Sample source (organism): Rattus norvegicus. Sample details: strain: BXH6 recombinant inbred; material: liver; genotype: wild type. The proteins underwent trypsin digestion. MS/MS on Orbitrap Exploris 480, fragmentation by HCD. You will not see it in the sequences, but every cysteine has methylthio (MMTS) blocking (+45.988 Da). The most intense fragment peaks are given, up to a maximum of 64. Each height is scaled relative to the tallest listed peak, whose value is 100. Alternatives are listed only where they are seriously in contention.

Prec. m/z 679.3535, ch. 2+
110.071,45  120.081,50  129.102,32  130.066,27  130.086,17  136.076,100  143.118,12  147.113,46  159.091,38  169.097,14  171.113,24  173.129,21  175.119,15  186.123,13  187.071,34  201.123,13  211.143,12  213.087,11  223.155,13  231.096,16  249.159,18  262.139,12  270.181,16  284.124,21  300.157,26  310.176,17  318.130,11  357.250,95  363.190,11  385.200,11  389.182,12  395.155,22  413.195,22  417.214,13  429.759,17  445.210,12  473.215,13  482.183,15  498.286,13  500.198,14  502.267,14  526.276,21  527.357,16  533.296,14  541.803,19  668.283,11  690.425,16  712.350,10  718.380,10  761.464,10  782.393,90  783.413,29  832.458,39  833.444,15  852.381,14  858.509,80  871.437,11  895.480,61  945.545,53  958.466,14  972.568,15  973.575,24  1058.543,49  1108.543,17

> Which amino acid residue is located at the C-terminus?
That is lysine (K).

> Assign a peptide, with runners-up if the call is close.
[Gln->pyro-Glu]-QATESPAYGIPLK (prob. 0.99)

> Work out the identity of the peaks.
147.113 is y1, 357.250 is y3, 527.357 is y5, 690.425 is y6, 761.464 is y7, 858.509 is y8, 429.759 is y8(2+), 945.545 is y9, 284.124 is b3, 500.198 is b5, 668.283 is b7, 129.102 is y1-18, 130.086 is y1-17, 395.155 is b4-18, 482.183 is b5-18, 318.130 is internal-TES, 389.182 is internal-PAYG, 502.267 is internal-PAYGI, 136.076 is imm Y

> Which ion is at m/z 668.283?
m/z 668.283: b7, the first 7 residues (QATESPA), charge 1+.

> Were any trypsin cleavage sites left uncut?
There are none.

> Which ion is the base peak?
The signal at m/z 136.076 is annotated imm Y: the immonium ion of tyrosine.

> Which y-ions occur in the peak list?
y1, y3, y5, y6, y7, y8 and y9.